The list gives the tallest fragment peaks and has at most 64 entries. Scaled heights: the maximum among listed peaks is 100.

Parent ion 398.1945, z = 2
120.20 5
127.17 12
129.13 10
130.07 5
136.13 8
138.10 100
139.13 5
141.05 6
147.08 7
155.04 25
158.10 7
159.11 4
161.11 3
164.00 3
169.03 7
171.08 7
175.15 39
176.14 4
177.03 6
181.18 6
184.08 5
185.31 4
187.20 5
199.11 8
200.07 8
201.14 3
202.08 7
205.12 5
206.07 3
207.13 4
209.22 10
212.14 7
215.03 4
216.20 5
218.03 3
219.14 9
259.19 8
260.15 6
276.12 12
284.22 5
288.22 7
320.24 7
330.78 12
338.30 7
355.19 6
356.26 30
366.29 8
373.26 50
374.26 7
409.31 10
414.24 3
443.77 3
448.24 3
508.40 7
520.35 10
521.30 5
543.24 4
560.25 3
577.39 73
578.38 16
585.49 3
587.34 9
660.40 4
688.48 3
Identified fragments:
ion	m/z
imm(F)	120.20
y1-NH3+	158.10
y1+	175.15
b2+	219.14
b3+ or y2+	276.12
y3-NH3+	356.26
y3+	373.26
y3+ M+1	374.26
y4+	520.35
y5+	577.39
y5+ M+1	578.38
Best hit: AM(ox)GFPTR (high, 99%)
Precursor mass error: -0.1 ppm | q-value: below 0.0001 | From protein: Citrate synthase (gltA, A0R417) | Species: Mycolicibacterium smegmatis | Order not shown by the fragments: A1-M2, P5-T6

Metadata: The origin of the sample is Mycolicibacterium smegmatis. Sample details: material: whole cells; medium: Middlebrook 7H9; time: mid-exponential phase (OD600 0.8); genotype: wild type. Protein digestion was performed with trypsin. Spectrometer: Orbitrap Fusion. Fragment m/z values are accurate only to about 0.5.